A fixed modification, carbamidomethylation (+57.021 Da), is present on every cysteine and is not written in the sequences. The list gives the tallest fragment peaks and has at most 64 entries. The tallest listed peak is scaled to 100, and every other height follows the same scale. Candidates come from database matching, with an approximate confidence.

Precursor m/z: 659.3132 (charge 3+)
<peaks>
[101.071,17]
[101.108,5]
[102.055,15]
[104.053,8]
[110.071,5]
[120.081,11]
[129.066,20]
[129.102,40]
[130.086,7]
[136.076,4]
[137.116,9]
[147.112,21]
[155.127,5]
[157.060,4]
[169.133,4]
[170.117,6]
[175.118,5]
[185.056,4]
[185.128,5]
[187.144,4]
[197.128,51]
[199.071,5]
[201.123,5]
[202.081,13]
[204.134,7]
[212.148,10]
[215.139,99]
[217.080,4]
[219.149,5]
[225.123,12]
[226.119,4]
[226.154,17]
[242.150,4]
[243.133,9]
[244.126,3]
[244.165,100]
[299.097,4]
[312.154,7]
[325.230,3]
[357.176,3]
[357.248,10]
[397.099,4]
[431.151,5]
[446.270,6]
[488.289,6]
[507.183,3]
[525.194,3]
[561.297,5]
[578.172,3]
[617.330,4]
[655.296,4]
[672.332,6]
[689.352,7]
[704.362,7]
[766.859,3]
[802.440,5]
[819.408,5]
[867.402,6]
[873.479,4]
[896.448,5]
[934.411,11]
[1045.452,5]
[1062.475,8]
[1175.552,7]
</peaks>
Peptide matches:
* EISNNDKLQDDSEMLPK (confidence 99%)
Calculated monoisotopic mass: 1974.9204 Da
Precursor error: -1.3 ppm
Share of listed intensity explained: 67%
Cleavages seen: 11 of 16
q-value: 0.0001
From protein: Nibrin (NBN, O60934)
Protein positions: 636-652
Order not shown by the fragments: E1-I2, S3-N4, N5-K7
Assignments:
<peaks>
[101.071,17] (immonium Q)
[101.108,5] (immonium K)
[102.055,15] (a1)
[104.053,8] (immonium M)
[110.071,5] (?)
[120.081,11] (?)
[129.066,20] (?)
[129.102,40] (y1-H2O)
[130.086,7] (y1-NH3)
[136.076,4] (?)
[137.116,9] (?)
[147.112,21] (y1)
[155.127,5] (?)
[157.060,4] (?)
[169.133,4] (?)
[170.117,6] (?)
[175.118,5] (?)
[185.056,4] (?)
[185.128,5] (?)
[187.144,4] (?)
[197.128,51] (?)
[199.071,5] (int(SE-H2O))
[201.123,5] (int(IS))
[202.081,13] (int(SN))
[204.134,7] (?)
[212.148,10] (?)
[215.139,99] (a2)
[217.080,4] (int(SE))
[219.149,5] (?)
[225.123,12] (b2-H2O)
[226.119,4] (?)
[226.154,17] (y2-H2O)
[242.150,4] (int(LQ))
[243.133,9] (b2)
[244.126,3] (int(DK))
[244.165,100] (y2)
[299.097,4] (?)
[312.154,7] (b3-H2O)
[325.230,3] (?)
[357.176,3] (int(LQD))
[357.248,10] (y3)
[397.099,4] (?)
[431.151,5] (int(SNND))
[446.270,6] (?)
[488.289,6] (y4)
[507.183,3] (?)
[525.194,3] (?)
[561.297,5] (?)
[578.172,3] (?)
[617.330,4] (y5)
[655.296,4] (?)
[672.332,6] (?)
[689.352,7] (?)
[704.362,7] (y6)
[766.859,3] (y13++)
[802.440,5] (?)
[819.408,5] (?)
[867.402,6] (y15++)
[873.479,4] (?)
[896.448,5] (b8-H2O)
[934.411,11] (y8)
[1045.452,5] (y9-NH3)
[1062.475,8] (y9)
[1175.552,7] (y10)
</peaks>

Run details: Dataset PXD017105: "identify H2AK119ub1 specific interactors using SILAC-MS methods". Sample from Homo sapiens. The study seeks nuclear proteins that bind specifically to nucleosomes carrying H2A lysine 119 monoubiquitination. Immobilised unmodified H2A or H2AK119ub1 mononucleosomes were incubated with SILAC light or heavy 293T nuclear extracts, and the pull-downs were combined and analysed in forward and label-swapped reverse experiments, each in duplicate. Sample conditions: strain: HEK293T; material: nuclear extract pull-down; extract: mononucleosome pull-down, in-gel digest; bait: H2AK119ub1 mononucleosome and unmodified H2A mononucleosome mixed. The digesting enzyme was trypsin. The mass spectrometer used was Q Exactive, with HCD as the fragmentation method.